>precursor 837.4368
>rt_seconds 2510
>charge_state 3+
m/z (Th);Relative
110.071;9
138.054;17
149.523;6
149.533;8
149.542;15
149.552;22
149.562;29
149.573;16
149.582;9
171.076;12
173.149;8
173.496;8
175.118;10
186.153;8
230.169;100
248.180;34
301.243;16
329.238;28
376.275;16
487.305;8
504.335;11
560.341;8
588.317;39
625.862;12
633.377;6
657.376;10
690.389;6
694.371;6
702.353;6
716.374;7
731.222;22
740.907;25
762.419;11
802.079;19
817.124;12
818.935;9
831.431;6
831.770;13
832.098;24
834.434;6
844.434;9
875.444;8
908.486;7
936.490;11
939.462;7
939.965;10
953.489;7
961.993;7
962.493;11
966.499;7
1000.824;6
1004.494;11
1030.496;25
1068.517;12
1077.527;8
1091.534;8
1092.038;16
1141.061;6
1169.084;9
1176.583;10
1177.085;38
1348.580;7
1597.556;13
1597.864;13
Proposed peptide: [TMT6plex]-VSGDQQADTEMK[TMT6plex]EEQK[TMT6plex]
Assignment confidence: firm
Mods: a TMT 6/10/11-plex tag on the N-terminus, a TMT 6/10/11-plex tag on K12 and a TMT 6/10/11-plex tag on K16
Molecular formula: C96[13C]12H179N24[15N]3O38S
Calculated monoisotopic mass: 2509.2939 Da
Mass error: -2.1 ppm
Explained intensity: 48%
Bond coverage: 12 of 15
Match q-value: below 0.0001
Observed mass: 2509.289 Da
Fragment matches:
y1: 376.275
y2: 504.335
y3: 633.377
y4: 762.419
y5²⁺: 560.341
y6²⁺: 625.862
y7²⁺: 690.389
y8²⁺: 740.907
y12²⁺: 961.993
y15²⁺: 1091.534
b1: 329.238
b4: 588.317
b5: 716.374
b6: 844.434
b8: 1030.496
b13²⁺: 939.462
y2-NH3: 487.305
y12-NH3²⁺: 953.489
a1: 301.243
precursor-H2O³⁺: 831.431
intact tag: 230.169
precursor-H2O³⁺ M+1: 831.770
precursor-H2O³⁺ M+2: 832.098
b13²⁺ M+1: 939.965
y12²⁺ M+1: 962.493
y15²⁺ M+1: 1092.038

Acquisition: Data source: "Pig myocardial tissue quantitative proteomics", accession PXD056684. The sample comes from Sus scrofa domesticus. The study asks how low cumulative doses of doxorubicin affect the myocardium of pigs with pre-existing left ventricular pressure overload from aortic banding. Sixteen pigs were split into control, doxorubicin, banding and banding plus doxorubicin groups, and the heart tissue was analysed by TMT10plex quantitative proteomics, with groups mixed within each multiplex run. Protein cleavage by trypsin. Recorded with HCD fragmentation (instrument: Orbitrap Fusion).